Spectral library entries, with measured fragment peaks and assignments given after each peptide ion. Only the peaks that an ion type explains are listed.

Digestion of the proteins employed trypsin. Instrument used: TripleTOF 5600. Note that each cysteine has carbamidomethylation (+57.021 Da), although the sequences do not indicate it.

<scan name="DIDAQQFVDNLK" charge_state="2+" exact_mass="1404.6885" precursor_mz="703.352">
<productMz>187.073 201.126 229.120 344.146 362.175 374.247 415.189 471.247 489.263 543.250 735.404 845.452 846.446 863.468 917.436 974.508 1062.565 1177.604</productMz>
<y>64 999 581 773 123 290 225 96 643 225 907 96 163 356 96 362 629 229</y>
<ann>"internal-DA" "a2" "b2" "b3" "internal-FVD" "y3" "b4" "y4-H2O" "y4" "b5" "y6" "y7-H2O" "y7-NH3" "y7" "b8" "y8-NH3" "y9" "y10"</ann>
</scan>
Estimated confidence: confident

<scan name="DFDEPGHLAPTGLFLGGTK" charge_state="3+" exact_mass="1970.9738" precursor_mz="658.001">
<productMz>120.084 147.113 235.108 251.148 263.103 292.140 362.206 378.131 475.281 622.352 792.456 846.939 893.508 972.536 973.554 982.421 990.566 1044.585 1061.582 1174.668 1237.526</productMz>
<y>171 60 999 73 196 169 180 159 164 426 157 98 168 99 41 423 154 21 180 26 21</y>
<ann>"F immonium" "y1" "a2" "internal-HL" "b2" "internal-PGH" "y4" "b3" "y5" "y6" "y8" "y17-NH3 2+" "y9" "y10-H2O" "y10-NH3" "b9" "y10" "y11-NH3" "y11" "y12" "b12"</ann>
</scan>
Estimated confidence: confident

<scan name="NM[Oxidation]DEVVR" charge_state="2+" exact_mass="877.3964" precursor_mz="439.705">
<productMz>158.094 175.119 245.076 257.158 262.086 274.186 373.256 484.288 502.300 599.319 600.308 617.323 764.348</productMz>
<y>117 418 270 215 132 507 569 236 999 120 28 716 35</y>
<ann>"y1-NH3" "y1" "internal-DE" "y2-NH3" "b2" "y2" "y3" "y4-H2O" "y4" "y5-H2O" "y5-NH3" "y5" "y6"</ann>
</scan>
Estimated confidence: confident

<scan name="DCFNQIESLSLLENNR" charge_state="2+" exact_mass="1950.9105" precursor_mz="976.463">
<productMz>120.082 175.120 276.065 289.158 403.207 423.137 532.251 637.237 645.326 648.207 665.240 758.414 761.279 778.315 958.532 1045.552 1089.467 1090.443 1107.494 1174.605 1287.687 1289.558 1402.689 1420.687 1529.777</productMz>
<y>141 57 319 226 397 113 848 254 999 198 426 537 312 397 539 588 170 85 201 828 484 85 85 170 171</y>
<ann>"F immonium" "y1" "b2" "y2" "y3" "b3" "y4" "a5" "y5" "b5-NH3" "b5" "y6" "b6-NH3" "b6" "y8" "y9" "b9-H2O" "b9-NH3" "b9" "y10" "y11" "b11-H2O" "b12-H2O" "b12" "y13"</ann>
</scan>
Estimated confidence: confident

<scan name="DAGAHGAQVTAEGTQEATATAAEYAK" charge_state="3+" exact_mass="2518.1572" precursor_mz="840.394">
<productMz>147.113 218.152 230.112 258.108 329.148 381.212 416.174 424.194 445.716 452.188 510.257 554.754 580.257 581.289 633.785 652.329 697.816 708.310 753.374 807.373 824.410 890.404 908.421 925.460 934.441 961.443 961.456 978.473 979.456 996.500 1108.487 1125.540 1151.519 1165.518 1236.592 1248.542 1253.600 1266.586 1376.612 1394.616 1523.677 1594.731 1695.744 1748.792 1766.795 2009.880 2519.147</productMz>
<y>72 150 89 179 181 466 128 97 94 155 453 104 249 518 137 528 155 383 949 539 735 214 444 870 145 230 139 129 337 844 281 461 121 160 190 98 219 184 145 128 423 219 142 163 161 128 999</y>
<ann>"y1" "y2" "internal-TQ" "internal-QE" "internal-QEA" "y3" "internal-EGTQ" "a5" "b10-H2O 2+" "b5" "y4" "b12 2+" "b7" "y5" "b14 2+" "y6" "b15 2+" "b8" "y7" "b9" "y8" "b10-H2O" "b10" "y9" "b20 2+" "b11-H2O" "y19-H2O 2+" "y10-H2O" "b11" "y10" "b12" "y11" "b24 2+" "b13" "y12-NH3" "b14-H2O" "y12" "b14" "b15-H2O" "b15" "b16" "b17" "b18" "b19-H2O" "b19" "b22" "p"</ann>
</scan>
Estimated confidence: confident